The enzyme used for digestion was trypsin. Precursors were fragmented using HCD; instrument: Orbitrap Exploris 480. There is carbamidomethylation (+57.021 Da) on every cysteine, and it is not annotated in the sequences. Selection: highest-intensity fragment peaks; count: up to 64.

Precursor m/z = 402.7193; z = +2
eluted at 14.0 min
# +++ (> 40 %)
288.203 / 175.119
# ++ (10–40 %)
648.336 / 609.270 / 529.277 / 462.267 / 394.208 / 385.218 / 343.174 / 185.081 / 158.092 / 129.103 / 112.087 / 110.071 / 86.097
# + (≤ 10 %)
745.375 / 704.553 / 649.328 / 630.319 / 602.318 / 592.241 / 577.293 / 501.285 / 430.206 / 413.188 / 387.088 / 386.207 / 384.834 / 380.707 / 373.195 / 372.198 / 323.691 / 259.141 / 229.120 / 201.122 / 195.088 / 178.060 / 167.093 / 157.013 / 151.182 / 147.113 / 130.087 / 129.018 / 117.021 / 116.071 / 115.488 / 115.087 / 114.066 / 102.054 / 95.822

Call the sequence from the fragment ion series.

The neutral mass calculated from the precursor m/z 402.7193 and charge 2+ is 803.424 Da.

y ions: C-terminus first, starting mass water plus a proton (19.018):
y1 175.119: +156.101 = R
y 462.267: +287.148 = a gap (could be M + R, in either order)
y 577.293: +115.026 = D
y 648.336: +71.043 = A
Spacing between the final y ion and MH+: 156.10 = R

We read the b series from the N-terminus, starting from a proton (1.007):
b 343.174: +342.167 = a gap (could be R + W, in either order)
b 430.206: +87.032 = S
b 529.277: +99.071 = V
b 630.319: +101.042 = T
From the final b ion to the full peptide (MH+, water subtracted): 156.10 = R

Peptide matched to the spectrum: RADSVTR, computed mass 803.425 Da.

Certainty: 99%
Peaks accounted for: {"112.087": "imm(R-NH3)", "158.092": "y1-NH3", "175.119": "y1", "201.122": "int VT", "259.141": "y2-NH3", "343.174": "b3", "394.208": "precursor-NH3++", "430.206": "b4", "462.267": "y4", "529.277": "b5", "577.293": "y5", "630.319": "b6", "648.336": "y6"}